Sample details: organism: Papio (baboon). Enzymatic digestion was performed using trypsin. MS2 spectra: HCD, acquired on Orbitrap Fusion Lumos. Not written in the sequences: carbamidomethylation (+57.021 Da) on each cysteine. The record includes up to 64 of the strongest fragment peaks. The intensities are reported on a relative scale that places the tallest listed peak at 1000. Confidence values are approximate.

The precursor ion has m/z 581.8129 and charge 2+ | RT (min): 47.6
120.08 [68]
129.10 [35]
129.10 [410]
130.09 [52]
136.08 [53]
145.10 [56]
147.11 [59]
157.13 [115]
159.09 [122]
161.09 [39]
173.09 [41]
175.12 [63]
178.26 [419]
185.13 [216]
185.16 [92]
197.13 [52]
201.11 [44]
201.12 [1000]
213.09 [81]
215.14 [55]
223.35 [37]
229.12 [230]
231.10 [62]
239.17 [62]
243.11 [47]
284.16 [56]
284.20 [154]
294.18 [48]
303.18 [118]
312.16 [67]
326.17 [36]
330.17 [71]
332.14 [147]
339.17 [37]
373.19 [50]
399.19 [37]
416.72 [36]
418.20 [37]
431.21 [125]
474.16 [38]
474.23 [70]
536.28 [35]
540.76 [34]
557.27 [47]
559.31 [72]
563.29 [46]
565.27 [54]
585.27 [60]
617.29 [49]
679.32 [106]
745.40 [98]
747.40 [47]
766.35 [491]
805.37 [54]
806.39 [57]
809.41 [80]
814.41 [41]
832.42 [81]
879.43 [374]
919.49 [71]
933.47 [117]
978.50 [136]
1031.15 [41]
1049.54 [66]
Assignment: LAVISNFDQR
Chance of being right: 0.99
Other candidates: n/a
Mods: none
Calculated mass: 1161.6142 Da
Error: -2.6 ppm
Source protein: Haloacid dehalogenase-like hydrolase domain-containing protein 3 (HDHD3, A0A096N8Q4)
Position in protein: 131-140
Residues the ladder does not order: none
Fragment ions: imm(F) at 120.08; a2 at 157.13; y1 at 175.12; b2 at 185.13; b3 at 284.20; y2 at 303.18; y3 at 418.20; y7-H2O++ at 431.21; y4 at 565.27; y5 at 679.32; y6 at 766.35; y7 at 879.43; y8 at 978.50; y9 at 1049.54